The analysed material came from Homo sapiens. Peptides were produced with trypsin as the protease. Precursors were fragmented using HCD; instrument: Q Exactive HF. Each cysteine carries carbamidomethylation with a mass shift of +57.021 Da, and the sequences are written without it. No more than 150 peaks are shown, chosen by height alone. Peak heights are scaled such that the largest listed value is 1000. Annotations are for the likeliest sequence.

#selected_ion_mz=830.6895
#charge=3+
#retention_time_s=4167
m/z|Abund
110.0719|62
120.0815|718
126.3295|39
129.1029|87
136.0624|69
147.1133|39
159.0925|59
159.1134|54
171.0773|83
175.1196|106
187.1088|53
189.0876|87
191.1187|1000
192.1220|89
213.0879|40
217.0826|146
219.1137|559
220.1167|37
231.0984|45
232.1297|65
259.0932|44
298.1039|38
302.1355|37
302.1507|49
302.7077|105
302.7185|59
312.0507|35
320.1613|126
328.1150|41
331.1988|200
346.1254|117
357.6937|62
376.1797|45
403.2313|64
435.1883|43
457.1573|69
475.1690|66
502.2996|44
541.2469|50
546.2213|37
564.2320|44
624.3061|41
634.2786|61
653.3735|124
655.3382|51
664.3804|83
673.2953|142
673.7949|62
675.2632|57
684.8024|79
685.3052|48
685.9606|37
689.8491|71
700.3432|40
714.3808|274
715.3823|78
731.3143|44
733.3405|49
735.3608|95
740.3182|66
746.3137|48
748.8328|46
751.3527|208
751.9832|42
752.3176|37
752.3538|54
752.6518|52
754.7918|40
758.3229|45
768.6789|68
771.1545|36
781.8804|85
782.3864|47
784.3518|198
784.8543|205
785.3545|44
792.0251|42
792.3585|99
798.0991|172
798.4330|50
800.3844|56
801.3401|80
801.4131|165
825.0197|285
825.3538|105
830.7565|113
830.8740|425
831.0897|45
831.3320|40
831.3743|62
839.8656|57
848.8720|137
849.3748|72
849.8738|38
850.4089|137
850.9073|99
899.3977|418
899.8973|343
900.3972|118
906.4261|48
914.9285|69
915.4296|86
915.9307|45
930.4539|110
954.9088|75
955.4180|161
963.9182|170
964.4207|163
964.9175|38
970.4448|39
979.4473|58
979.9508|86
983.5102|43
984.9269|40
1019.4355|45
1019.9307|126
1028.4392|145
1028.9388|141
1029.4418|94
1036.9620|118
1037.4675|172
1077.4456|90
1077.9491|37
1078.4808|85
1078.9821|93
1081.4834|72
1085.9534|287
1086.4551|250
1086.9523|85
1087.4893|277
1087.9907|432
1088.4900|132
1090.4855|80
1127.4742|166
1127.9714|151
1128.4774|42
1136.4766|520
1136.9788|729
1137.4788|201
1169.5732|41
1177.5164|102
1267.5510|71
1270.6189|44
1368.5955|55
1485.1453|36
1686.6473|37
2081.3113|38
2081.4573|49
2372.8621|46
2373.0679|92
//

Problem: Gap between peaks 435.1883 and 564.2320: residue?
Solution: Difference 129.0437, in line with glutamate (E) (residue mass 129.0426).

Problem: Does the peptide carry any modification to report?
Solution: Yes, report phosphorylation on S19.

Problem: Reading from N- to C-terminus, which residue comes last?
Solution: Lysine [K].

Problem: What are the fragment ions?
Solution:
ion	m/z
imm F	120.0815
y1-H2O	129.1029
y1	147.1133
imm W	159.0925
internal-TD-CO	189.0876
a2	191.1187
a2 13C	192.1220
internal-ET-H2O	213.0879
internal-TD	217.0826
b2	219.1137
b2 13C	220.1167
internal-ET	231.0984
internal-EE	259.0932
internal-TEA	302.1355
b3-H2O	302.1507
b3	320.1613
internal-TDE-H2O	328.1150
y3	331.1988
internal-TDE	346.1254
y6++	376.1797
b4	435.1883
internal-TDEE	475.1690
y9++	541.2469
b5-H2O	546.2213
b5	564.2320
y11++	634.2786
y6-H3PO4	653.3735
b6-H2O	675.2632
y12++	684.8024
y12++ 13C	685.3052
y6-H2O	733.3405
y14-H3PO4++	735.3608
y13-NH3++	740.3182
y13++	748.8328
y6	751.3527
y6 13C	752.3538
y14++	784.3518
y14++ 13C	784.8543
y14++ 13C2	785.3545
precursor-NH3+++	825.0197
precursor-NH3+++ 13C	825.3538
y15-H2O++	839.8656
y15++	848.8720
y15++ 13C	849.3748
y15++ 13C2	849.8738
y16-H3PO4++	850.4089
y16-H3PO4++ 13C	850.9073
y16++	899.3977
y16++ 13C	899.8973
y16++ 13C2	900.3972
y17-H3PO4++	914.9285
y17-H3PO4++ 13C	915.4296
y17-H3PO4++ 13C2	915.9307
y17-H2O++	954.9088
y17-H2O++ 13C	955.4180
y17++	963.9182
y17++ 13C	964.4207
y17++ 13C2	964.9175
y18-H3PO4++	979.4473
y18-H3PO4++ 13C	979.9508
y9-H3PO4	983.5102
y18-H2O++	1019.4355
y18-NH3++	1019.9307
y18++	1028.4392
y18++ 13C	1028.9388
y18++ 13C2	1029.4418
y19-H3PO4++	1036.9620
y19-H3PO4++ 13C	1037.4675
y19-NH3++	1077.4456
y19-NH3++ 13C	1077.9491
y9	1081.4834
y19++	1085.9534
y19++ 13C	1086.4551
y19++ 13C2	1086.9523
y20-H3PO4++	1087.4893
y20-H3PO4++ 13C	1087.9907
y20-H3PO4++ 13C2	1088.4900
y20-H2O++	1127.4742
y20-H2O++ 13C	1127.9714
y20-H2O++ 13C2	1128.4774
y20++	1136.4766
y20++ 13C	1136.9788
y20++ 13C2	1137.4788
y11-H3PO4	1169.5732
y11	1267.5510
y12-H3PO4	1270.6189
y12	1368.5955

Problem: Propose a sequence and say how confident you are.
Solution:
#1 AFTDEETEAQTGEGSWPRS(+79.97)PSK 98%

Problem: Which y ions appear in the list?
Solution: y1, y3, y6, y9, y11, y12, y13, y14, y15, y16, y17, y18, y19 and y20.

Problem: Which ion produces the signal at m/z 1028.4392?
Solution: mz=1028.4392; ion=y18++; description=the last 18 residues (EETEAQTGEGSWPRSPSK), charge 2+

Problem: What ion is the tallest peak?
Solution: What appears at m/z 191.1187 is a2, namely the first 2 residues (AF), charge 1+, minus CO.